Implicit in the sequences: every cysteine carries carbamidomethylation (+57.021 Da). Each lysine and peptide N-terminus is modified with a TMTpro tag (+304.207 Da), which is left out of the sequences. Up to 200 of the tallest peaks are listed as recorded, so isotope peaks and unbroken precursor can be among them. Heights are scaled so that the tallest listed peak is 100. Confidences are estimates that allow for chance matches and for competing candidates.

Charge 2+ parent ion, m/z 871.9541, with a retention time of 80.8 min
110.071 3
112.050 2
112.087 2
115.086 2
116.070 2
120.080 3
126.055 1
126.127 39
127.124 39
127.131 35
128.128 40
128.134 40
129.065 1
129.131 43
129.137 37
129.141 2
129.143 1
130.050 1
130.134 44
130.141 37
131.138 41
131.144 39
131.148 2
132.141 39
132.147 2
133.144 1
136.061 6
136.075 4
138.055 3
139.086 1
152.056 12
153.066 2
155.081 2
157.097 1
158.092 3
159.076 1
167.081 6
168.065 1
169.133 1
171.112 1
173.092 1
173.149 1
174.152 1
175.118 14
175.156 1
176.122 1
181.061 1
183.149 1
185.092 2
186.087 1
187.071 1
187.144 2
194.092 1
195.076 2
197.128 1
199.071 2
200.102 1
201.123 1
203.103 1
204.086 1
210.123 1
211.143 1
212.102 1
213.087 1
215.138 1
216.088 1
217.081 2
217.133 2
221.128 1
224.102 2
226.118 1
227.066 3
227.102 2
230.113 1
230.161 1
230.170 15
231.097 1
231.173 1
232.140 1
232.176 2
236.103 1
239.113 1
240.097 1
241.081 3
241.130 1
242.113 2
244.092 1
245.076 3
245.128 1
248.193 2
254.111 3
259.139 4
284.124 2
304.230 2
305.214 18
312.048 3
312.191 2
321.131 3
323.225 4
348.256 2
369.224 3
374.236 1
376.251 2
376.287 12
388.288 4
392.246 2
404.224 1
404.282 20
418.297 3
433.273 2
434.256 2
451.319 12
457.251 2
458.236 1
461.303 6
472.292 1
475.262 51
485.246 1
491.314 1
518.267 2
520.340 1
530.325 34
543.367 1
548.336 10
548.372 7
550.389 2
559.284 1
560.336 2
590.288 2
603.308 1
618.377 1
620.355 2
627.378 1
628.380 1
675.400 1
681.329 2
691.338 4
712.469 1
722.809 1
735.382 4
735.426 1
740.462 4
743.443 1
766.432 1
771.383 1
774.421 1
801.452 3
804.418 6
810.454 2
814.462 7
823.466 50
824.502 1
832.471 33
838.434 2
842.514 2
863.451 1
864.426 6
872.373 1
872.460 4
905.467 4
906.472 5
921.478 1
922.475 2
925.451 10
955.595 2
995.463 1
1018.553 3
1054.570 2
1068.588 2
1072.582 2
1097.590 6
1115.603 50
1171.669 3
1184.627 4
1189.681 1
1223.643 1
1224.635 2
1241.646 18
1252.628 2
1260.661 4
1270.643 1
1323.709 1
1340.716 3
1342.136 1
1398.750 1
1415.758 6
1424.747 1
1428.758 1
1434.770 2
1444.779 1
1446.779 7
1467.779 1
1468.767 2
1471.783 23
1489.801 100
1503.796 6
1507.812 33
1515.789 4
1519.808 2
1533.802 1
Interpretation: VGS[Phospho]PLTLTDAQTR [confident]
Monoisotopic mass: 1741.8936 Da | Error: +0.0 ppm | Explained intensity: 56% | Bond coverage: 11 of 12 | Source protein: Plakophilin-4 (Pkp4, Q68FH0) | Precursor neutral mass: 1741.894 Da | Order taken from the database: Q11-T12
Annotated peaks: 112.09 is imm. R-NH3, 126.13 is reporter, 127.12 is reporter, 127.13 is reporter, 128.13 is reporter, 128.13 is reporter, 129.13 is reporter, 129.14 is reporter, 129.14 is reporter, 129.14 is reporter, 130.13 is reporter, 130.14 is reporter, 131.14 is reporter, 131.14 is reporter, 131.15 is reporter, 132.14 is reporter, 132.15 is reporter, 133.14 is reporter, 158.09 is y1-NH3, 175.12 is y1, 176.12 is y1+i, 259.14 is y2-NH3, 305.21 is tag ion, 312.19 is int(PLT), 376.29 is a1, 404.22 is y3, 404.28 is b1, 457.25 is y4-H2O, 458.24 is y4-NH3, 461.30 is b2, 475.26 is y4, 530.33 is b3-H3PO4, 590.29 is y5, 627.38 is b4-H3PO4, 691.34 is y6, 740.46 is b5-H3PO4, 804.42 is y7, 838.43 is b5, 905.47 is y8, 921.48 is b6-H2O, 1018.55 is y9, 1097.59 is y10-H2O, 1115.60 is y10, 1184.63 is y11-H3PO4, 1241.65 is y12-H3PO4

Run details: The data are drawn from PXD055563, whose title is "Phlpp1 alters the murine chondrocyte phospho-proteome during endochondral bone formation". Material from Mus musculus was analysed. Sample details: material: chondrocytes; extract: phosphopeptide enriched (Fe-NTA); fraction: 07. Cleaved with trypsin. Instrument for these spectra: Orbitrap Fusion Lumos.